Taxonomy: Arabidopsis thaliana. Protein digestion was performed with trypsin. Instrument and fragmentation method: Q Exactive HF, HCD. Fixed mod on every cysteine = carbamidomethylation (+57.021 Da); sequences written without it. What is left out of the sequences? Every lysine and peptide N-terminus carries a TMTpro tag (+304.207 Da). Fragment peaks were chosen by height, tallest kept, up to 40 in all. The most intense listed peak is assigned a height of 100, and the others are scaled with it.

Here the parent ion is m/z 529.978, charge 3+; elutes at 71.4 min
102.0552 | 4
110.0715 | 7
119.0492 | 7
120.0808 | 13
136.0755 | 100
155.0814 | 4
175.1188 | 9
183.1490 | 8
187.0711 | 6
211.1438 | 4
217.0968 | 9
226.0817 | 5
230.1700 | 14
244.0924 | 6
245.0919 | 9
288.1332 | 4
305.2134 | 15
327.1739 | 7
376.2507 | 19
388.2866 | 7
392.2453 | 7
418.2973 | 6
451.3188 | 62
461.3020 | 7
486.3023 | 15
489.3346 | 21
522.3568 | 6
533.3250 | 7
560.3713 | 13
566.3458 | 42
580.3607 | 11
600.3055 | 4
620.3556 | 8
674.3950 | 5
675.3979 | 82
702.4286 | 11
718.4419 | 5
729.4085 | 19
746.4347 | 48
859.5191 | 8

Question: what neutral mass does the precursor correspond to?
Subtract 1.00728 from the m/z and multiply the result by 3: 1586.912 Da.

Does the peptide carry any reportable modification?
The answer is no.

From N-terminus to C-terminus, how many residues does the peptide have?
The peptide has 9 residues.

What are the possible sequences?
ALADALYDK
Probability: 99%

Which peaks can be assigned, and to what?
451.3188 y1, 566.3458 y2, 729.4085 y3, 376.2507 b1, 489.3346 b2, 560.3713 b3, 675.3979 b4, 746.4347 b5, 859.5191 b6, 718.4419 a5, 187.0711 AD internal, 136.0755 immonium Y, 305.2134 cleaved tag

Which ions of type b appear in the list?
b1, b2, b3, b4, b5 and b6.

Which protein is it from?
Monogalactosyldiacylglycerol synthase 1, chloroplastic (MGD1, O81770), residues 368 to 376.

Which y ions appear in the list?
y1, y2 and y3.